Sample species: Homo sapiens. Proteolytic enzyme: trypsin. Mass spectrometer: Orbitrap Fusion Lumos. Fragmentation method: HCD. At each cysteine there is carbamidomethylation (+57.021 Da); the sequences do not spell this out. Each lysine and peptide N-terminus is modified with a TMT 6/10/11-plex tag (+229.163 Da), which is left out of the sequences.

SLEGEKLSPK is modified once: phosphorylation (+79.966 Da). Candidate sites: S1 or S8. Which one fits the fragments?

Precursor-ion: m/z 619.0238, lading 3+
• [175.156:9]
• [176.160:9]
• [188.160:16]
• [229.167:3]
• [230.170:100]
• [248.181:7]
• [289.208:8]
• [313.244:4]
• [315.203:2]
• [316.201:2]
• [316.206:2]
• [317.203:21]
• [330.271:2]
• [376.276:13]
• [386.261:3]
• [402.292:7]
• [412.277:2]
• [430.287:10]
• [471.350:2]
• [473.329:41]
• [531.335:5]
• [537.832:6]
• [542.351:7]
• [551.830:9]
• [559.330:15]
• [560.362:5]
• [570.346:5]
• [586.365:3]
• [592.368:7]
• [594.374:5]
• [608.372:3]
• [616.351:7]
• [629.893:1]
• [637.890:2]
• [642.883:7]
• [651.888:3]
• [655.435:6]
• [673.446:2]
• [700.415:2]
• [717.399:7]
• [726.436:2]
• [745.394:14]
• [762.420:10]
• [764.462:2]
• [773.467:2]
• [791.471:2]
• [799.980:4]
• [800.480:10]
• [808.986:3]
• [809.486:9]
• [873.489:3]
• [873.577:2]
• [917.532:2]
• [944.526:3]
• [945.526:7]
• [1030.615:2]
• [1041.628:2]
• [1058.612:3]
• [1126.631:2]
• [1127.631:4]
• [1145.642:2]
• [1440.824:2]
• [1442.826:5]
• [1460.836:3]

The modified site is S8, giving SLEGEKLS[Phospho]PK. Localization to S8 is in line with b1 at 317.203, b3 at 559.330 and b5 at 745.394; localization to S1 is not.

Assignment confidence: 0.99
Peak labels:
intact tag	230.170
a1	289.208
b1	317.203
y1	376.276
a2	402.292
b2-H2O	412.277
b2	430.287
y2	473.329
a3	531.335
y3-H3PO4	542.351
b6++	551.830
b3	559.330
parent-H3PO4+++	586.365
b7++	608.372
b4	616.351
b8-H3PO4++	642.883
y4-H3PO4	655.435
a5	717.399
b5	745.394